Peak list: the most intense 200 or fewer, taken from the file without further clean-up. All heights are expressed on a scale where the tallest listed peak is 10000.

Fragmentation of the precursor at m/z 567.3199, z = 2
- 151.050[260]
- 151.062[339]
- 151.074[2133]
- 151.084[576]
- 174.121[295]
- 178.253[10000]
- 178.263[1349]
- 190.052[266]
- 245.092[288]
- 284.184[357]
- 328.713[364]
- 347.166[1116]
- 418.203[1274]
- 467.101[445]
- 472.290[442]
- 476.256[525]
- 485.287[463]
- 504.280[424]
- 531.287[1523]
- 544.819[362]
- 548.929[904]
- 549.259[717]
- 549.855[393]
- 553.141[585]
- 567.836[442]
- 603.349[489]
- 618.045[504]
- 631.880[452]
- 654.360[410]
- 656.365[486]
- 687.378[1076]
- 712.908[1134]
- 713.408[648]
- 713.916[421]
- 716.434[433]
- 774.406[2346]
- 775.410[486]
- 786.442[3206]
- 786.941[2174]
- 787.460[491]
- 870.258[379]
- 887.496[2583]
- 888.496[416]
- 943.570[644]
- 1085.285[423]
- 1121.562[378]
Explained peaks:
mz,ion
347.17,y3
418.20,y4
472.29,b9(2+)
504.28,b5
531.29,y5
603.35,b6
687.38,y7
716.43,b7
774.41,y8
775.41,y8 iso1
887.50,y9
888.50,y9 iso1
943.57,b9
Best hit: VFISGVIARGD
Confidence in the match: 0.99
Mods: none; Formula: C51H84N14O15; Calculated monoisotopic mass: 1132.6241 Da; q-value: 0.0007; Protein match: Death-associated protein 1 (DAP, P51397); Residues: 57-67; Organism: Homo sapiens

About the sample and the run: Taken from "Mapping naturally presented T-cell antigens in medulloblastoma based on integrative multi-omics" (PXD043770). This sample is of Homo sapiens origin. Sample details: material: brain tumor tissue; clinical group: medulloblastoma; extract: HLA class I immunoprecipitation (W6/32). No protease was used to prepare these peptides. Instrument: Orbitrap Fusion Lumos, CID.